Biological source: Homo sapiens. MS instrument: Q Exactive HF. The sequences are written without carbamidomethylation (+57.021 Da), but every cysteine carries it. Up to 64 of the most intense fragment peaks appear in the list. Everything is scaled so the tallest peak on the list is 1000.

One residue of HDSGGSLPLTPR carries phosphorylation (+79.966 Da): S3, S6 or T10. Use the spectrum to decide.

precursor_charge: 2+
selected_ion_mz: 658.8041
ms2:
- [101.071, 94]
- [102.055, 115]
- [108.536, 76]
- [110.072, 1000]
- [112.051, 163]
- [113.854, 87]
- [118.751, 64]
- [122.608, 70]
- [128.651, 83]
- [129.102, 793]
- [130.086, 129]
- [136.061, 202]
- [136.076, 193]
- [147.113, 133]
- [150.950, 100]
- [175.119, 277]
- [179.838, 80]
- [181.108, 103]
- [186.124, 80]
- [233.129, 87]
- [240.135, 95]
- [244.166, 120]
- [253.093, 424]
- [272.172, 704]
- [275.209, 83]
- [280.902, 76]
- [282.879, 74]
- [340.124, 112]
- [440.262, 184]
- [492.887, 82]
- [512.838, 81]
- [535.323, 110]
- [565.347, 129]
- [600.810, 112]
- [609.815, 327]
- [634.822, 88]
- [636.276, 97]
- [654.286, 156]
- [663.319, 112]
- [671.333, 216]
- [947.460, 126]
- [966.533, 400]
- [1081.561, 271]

The modification resides on T10; written in full, HDSGGSLPLT[+79.9663]PR. The signal assigned to b7 at 654.286 and y5 at 663.319 is compatible with T10 and not with S6. The assignment to T10 agrees with b3 at 340.124, b7 at 654.286 and y5 at 663.319, while the assignment to S3 does not.

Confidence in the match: almost certain
Peak assignments: 110.072 is H immonium, 175.119 is y1, 253.093 is b2, 272.172 is y2, 340.124 is b3, 565.347 is y5-H3PO4, 609.815 is parent-H3PO4²⁺, 636.276 is b7-H2O, 654.286 is b7, 663.319 is y5, 947.460 is b10-H3PO4, 966.533 is y10-H3PO4, 1081.561 is y11-H3PO4